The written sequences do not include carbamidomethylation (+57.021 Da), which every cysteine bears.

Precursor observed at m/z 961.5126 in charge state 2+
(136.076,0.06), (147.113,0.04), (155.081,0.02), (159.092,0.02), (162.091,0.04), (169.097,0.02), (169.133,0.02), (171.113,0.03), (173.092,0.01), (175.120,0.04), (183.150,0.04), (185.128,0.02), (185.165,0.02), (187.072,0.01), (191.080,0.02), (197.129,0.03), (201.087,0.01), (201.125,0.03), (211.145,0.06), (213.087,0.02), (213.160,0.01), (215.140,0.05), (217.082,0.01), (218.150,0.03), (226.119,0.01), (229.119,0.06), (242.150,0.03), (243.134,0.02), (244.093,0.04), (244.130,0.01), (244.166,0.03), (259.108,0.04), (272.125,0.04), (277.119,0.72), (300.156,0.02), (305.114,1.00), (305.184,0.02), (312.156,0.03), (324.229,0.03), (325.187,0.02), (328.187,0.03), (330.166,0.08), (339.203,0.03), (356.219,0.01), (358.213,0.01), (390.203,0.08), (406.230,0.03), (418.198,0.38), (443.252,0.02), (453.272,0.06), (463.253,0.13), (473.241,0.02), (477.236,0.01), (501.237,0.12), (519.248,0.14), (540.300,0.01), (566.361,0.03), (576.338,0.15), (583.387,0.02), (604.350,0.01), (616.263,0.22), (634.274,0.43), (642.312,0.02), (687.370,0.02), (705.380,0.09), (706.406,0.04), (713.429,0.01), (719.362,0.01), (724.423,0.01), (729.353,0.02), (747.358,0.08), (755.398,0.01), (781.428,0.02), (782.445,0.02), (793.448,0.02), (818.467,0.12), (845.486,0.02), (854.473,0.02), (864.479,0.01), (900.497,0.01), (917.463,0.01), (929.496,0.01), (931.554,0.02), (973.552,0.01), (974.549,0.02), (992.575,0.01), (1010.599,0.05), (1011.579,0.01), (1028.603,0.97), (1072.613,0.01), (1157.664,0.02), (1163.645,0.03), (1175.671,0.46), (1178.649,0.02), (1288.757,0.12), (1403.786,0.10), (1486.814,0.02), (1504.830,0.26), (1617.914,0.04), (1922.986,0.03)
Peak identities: 418.198: y3 | 1504.830: b13 | 519.248: y4 | 501.237: y4-18 | 1403.786: b12 | 136.076: Y immonium | 175.120: y1 | 244.166: a3 | 1486.814: b13-18 | 185.128: b2 | 900.497: b8-18
Match: LASYLDRVRSLETENR (leaning)
Precursor neutral mass: 1921.011 Da

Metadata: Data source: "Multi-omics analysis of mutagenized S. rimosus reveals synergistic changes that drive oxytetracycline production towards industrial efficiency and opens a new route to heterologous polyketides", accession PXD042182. The sample was sourced from Streptomyces rimosus subsp. rimosus. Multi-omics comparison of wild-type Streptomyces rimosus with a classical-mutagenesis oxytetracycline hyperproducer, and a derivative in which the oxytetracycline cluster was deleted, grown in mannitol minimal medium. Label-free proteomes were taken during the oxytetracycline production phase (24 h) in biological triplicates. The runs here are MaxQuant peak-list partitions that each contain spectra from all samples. Sample conditions: material: cells. The peptides result from digestion with trypsin. Run on Q Exactive HF. Peaks come from MaxQuant's processed lists, in which most multiply charged fragments are given as 1+.